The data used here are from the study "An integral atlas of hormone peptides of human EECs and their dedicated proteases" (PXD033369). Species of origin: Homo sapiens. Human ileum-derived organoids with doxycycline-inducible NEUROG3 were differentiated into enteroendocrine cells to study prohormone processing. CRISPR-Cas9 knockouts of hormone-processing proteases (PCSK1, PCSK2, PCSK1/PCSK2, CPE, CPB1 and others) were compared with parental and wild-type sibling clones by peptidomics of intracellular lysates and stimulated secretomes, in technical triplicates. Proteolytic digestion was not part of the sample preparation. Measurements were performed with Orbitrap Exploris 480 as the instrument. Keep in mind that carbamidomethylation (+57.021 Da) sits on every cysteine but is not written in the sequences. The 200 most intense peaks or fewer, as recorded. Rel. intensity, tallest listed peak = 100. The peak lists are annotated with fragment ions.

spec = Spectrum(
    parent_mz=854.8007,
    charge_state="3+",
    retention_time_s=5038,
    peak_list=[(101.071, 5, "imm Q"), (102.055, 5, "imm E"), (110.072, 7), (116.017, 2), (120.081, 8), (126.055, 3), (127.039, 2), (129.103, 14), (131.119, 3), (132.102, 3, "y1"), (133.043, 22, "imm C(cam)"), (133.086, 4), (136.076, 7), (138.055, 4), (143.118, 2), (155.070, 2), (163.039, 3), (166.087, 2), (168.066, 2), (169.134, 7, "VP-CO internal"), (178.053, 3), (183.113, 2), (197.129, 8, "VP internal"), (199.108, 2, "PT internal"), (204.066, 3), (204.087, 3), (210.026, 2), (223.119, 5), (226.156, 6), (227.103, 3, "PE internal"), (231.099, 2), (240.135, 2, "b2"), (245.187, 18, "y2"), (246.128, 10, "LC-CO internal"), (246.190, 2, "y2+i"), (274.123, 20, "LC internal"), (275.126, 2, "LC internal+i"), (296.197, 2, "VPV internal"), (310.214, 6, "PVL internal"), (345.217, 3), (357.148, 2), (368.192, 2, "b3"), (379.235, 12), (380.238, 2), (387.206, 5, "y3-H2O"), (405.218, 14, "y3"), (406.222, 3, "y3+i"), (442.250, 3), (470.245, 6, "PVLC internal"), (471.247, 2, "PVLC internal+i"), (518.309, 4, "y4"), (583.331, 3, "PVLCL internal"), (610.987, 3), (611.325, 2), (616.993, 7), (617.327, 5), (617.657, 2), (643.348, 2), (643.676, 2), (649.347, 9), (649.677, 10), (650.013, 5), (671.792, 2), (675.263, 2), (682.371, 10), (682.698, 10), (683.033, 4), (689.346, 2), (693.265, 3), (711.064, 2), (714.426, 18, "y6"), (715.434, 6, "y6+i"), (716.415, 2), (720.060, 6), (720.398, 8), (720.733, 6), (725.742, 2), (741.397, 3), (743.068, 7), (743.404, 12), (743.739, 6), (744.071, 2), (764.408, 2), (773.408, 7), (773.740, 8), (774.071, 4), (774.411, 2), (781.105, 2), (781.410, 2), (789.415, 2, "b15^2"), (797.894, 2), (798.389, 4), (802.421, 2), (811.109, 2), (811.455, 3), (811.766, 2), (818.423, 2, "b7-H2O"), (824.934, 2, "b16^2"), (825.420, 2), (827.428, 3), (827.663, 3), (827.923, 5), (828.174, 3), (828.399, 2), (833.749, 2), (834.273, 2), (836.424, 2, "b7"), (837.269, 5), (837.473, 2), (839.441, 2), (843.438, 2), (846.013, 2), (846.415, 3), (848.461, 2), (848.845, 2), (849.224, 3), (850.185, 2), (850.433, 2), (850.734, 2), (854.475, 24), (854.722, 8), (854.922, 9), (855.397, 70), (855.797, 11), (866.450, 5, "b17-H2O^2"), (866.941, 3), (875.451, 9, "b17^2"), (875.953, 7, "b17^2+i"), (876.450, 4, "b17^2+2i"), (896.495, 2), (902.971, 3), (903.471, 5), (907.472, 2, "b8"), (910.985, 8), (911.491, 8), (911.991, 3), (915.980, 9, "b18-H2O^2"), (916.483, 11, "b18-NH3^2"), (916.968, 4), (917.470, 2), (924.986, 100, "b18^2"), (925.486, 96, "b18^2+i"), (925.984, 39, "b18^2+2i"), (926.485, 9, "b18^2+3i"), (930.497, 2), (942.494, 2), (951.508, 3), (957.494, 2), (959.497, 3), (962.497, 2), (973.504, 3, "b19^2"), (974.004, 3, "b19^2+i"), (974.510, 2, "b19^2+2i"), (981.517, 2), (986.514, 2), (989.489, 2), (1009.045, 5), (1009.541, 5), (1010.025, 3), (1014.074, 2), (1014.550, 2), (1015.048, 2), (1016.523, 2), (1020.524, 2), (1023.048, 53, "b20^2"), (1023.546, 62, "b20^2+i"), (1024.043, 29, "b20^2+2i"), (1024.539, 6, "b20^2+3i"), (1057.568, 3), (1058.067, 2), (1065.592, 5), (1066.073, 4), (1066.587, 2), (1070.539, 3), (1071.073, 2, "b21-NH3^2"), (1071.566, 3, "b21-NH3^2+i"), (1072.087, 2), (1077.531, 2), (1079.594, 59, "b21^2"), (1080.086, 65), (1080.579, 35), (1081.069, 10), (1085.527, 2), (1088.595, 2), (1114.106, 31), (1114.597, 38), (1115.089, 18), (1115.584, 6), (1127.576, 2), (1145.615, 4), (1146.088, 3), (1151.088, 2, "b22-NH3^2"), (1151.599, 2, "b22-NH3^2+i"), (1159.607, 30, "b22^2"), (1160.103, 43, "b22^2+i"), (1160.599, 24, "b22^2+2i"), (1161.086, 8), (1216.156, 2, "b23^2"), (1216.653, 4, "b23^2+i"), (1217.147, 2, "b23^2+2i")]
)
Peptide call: (-17.03)-QKQPEKNAGPTARTSATVPVLCLL
Est. probability: 90%
Elemental formula: C111H188N32O35S
Monoisotopic mass: 2561.3636 Da
Precursor mass error: +6.5 ppm
Share of listed intensity explained: 51%
Backbone bonds with an ion: 13 of 23
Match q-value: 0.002
From protein: C-X-C motif chemokine 16 (CXCL16, Q9H2A7)
Position in protein: 189-212
Order not shown by the fragments: Q1-K2, P4-N7, G9-S15